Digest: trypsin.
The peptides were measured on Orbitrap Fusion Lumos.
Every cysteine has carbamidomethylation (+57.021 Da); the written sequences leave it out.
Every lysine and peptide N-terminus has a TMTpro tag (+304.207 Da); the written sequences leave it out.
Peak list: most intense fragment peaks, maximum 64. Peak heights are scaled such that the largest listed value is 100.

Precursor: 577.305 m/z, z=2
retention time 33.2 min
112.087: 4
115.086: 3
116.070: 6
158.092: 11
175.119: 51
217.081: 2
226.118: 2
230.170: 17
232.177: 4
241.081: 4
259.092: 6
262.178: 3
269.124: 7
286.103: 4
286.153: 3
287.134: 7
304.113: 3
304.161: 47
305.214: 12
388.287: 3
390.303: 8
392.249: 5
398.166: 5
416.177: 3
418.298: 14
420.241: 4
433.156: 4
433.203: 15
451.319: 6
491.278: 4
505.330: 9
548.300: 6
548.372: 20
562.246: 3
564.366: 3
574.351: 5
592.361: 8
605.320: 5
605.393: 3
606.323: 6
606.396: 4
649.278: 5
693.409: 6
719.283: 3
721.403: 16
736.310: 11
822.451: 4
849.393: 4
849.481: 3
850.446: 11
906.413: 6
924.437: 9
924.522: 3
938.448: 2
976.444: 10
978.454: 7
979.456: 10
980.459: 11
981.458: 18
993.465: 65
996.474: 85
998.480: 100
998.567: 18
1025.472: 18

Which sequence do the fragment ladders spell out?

Given a precursor m/z of 577.305 and a charge of 2+, the neutral mass equals 1152.595 Da.

y series, read from the C-terminus, beginning at water plus a proton (19.018):
y1 175.119: +156.101 = R
y2 304.161: +129.042 = E
y3 433.203: +129.042 = E
y4 562.246: +129.043 = E
y5 649.278: +87.032 = S
y6 736.310: +87.032 = S
MH+ exceeds the last y ion by 417.29, corresponding to L/I with the terminal +304.21

b series | from N-terminus | start H+ (1.007):
b1 418.298: +417.291 = L/I with the terminal +304.21
b2 505.330: +87.032 = S
b3 592.361: +87.031 = S
b4 721.403: +129.042 = E
b5 850.446: +129.043 = E
Gap from the last b ion to MH+ - H2O: 285.15 = a gap (could be E + R, or V + W, in either order)

The spectrum is assigned to ISSEEER, calculated mass 1152.595 Da. Caveat: nothing in these steps tells L from I.

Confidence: firm
Matched peaks:
| m/z | ion |
|---|---|
| 175.119 | y1 |
| 304.161 | y2 |
| 721.403 | b4 |
| 433.203 | y3 |
| 418.298 | b1 |
| 305.214 | cleaved tag |
| 158.092 | y1-NH3 |
| 736.310 | y6 |
| 850.446 | b5 |
| 505.330 | b2 |
| 592.361 | b3 |
| 390.303 | a1 |
| 287.134 | y2-NH3 |
| 693.409 | a4 |
| 649.278 | y5 |
| 574.351 | b3-H2O |
| 822.451 | a5 |
| 286.103 | int. SSE-H2O |
| 112.087 | imm(R-NH3) |
| 433.156 | int. SSEE |
| 719.283 | y6-NH3 |
| 304.113 | int. SSE |
| 286.153 | y2-H2O |
| 562.246 | y4 |
| 564.366 | a3 |
| 416.177 | y3-NH3 |